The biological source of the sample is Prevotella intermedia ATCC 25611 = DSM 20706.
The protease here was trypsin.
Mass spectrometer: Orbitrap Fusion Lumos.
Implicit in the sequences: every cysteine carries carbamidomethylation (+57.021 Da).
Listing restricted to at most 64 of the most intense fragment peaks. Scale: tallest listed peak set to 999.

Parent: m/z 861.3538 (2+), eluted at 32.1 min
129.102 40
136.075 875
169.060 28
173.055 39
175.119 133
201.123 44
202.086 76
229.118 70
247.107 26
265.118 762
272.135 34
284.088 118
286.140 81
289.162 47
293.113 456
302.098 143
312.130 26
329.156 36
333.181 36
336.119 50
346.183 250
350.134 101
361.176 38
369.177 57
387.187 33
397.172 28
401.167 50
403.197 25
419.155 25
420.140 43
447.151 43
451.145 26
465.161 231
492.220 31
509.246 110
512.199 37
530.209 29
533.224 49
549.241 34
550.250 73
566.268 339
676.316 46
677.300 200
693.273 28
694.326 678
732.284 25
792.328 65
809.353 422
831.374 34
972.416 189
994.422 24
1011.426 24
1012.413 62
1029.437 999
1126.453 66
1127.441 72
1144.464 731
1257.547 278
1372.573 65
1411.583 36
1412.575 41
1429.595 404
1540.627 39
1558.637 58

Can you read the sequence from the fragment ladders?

The precursor at m/z 861.3538 with charge 2+ has a neutral mass of 1720.693 Da.

y series from the C-terminal end, starting value H2O + H+ (19.018):
y1 175.119: +156.101 = R
y2 289.162: +114.043 = N
y3 346.183: +57.021 = G
y4 509.246: +163.063 = Y
y5 566.268: +57.022 = G
y6 694.326: +128.058 = Q
y7 809.353: +115.027 = D
y8 972.416: +163.063 = Y
y9 1029.437: +57.021 = G
y10 1144.464: +115.027 = D
y11 1257.547: +113.083 = L/I
y12 1372.573: +115.026 = D
y13 1429.595: +57.022 = G
y14 1558.637: +129.042 = E
MH+ exceeds the last y ion by 163.06, corresponding to Y

b ions read from the N-terminal end; the starting point is a proton (1.007):
b2 293.113: +292.106 = perhaps E + Y (order unknown)
b3 350.134: +57.021 = G
b4 465.161: +115.027 = D
b6 693.273: +228.112 = perhaps D + L/I, or E + V, or M + P (order unknown)

Peptide matched to the spectrum: YEGDLDGYDQGYGNR, computed mass 1720.697 Da. These steps cannot tell L from I.

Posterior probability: 99%
Ions assigned: 175.119 = y1, 289.162 = y2, 346.183 = y3, 509.246 = y4, 566.268 = y5, 694.326 = y6, 809.353 = y7, 972.416 = y8, 1029.437 = y9, 1144.464 = y10, 1257.547 = y11, 1372.573 = y12, 1429.595 = y13, 1558.637 = y14, 293.113 = b2, 350.134 = b3, 465.161 = b4, 693.273 = b6, 272.135 = y2-NH3, 329.156 = y3-NH3, 492.220 = y4-NH3, 549.241 = y5-NH3, 677.300 = y6-NH3, 792.328 = y7-NH3, 1011.426 = y9-H2O, 1012.413 = y9-NH3, 1126.453 = y10-H2O, 1127.441 = y10-NH3, 1411.583 = y13-H2O, 1412.575 = y13-NH3, 1540.627 = y14-H2O, 447.151 = b4-H2O, 732.284 = b7-H2O, 265.118 = a2, 173.055 = int(GD), 201.123 = int(DL-CO), 229.118 = int(DL), 284.088 = int(EGD-H2O), 286.140 = int(GDL), 302.098 = int(EGD), 336.119 = int(DGY), 401.167 = int(GDLD), 451.145 = int(DGYD), 136.075 = imm. Y